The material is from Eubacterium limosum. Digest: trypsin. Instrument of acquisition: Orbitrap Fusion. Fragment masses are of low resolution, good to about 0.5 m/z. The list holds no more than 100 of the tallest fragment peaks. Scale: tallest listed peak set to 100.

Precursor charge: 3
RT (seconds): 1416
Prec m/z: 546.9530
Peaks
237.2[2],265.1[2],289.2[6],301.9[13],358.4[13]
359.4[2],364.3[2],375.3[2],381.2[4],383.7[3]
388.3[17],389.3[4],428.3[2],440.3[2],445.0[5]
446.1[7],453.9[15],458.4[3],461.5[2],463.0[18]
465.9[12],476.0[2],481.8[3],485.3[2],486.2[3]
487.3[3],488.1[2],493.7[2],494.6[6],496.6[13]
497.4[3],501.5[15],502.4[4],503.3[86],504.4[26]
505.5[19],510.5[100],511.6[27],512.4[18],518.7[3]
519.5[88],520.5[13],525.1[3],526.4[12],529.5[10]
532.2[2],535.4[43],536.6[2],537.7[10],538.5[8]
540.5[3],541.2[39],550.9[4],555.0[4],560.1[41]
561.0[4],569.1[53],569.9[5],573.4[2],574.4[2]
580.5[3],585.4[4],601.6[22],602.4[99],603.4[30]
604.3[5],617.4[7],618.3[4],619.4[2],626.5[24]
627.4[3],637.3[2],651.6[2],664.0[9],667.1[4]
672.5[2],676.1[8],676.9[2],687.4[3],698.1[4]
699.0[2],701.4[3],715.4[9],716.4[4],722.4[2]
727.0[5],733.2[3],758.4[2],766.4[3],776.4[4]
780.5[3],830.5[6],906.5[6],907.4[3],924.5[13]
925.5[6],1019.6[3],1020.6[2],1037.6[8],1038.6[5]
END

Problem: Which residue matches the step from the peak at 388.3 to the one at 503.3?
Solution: The spacing of 115.0 matches aspartate (D), whose residue mass is 115.0.

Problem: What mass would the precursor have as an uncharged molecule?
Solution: Using (m/z − 1.00728) × 3, the mass is 1637.837 Da.

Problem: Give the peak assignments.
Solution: 289.2 y(2); 301.9 y(5)++; 358.4 y(6)++; 364.3 b(3); 388.3 y(3); 389.3 y(3) iso1; 453.9 b(9)-H2O++; 463.0 b(9)++; 503.3 y(4); 504.4 y(4) iso1; 510.5 b(10)-H2O++; 519.5 b(10)++; 541.2 prec-H2O+++; 560.1 b(11)-H2O++; 569.1 b(11)++; 580.5 b(5); 602.4 y(5); 603.4 y(5) iso1; 626.5 b(12)++; 676.1 b(13)++; 715.4 y(6); 716.4 y(6) iso1; 766.4 b(7); 924.5 b(9); 925.5 b(9) iso1; 1037.6 b(10); 1038.6 b(10) iso1

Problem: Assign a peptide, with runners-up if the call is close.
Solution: LLHESADGTLVDVNR
Certainty: 0.99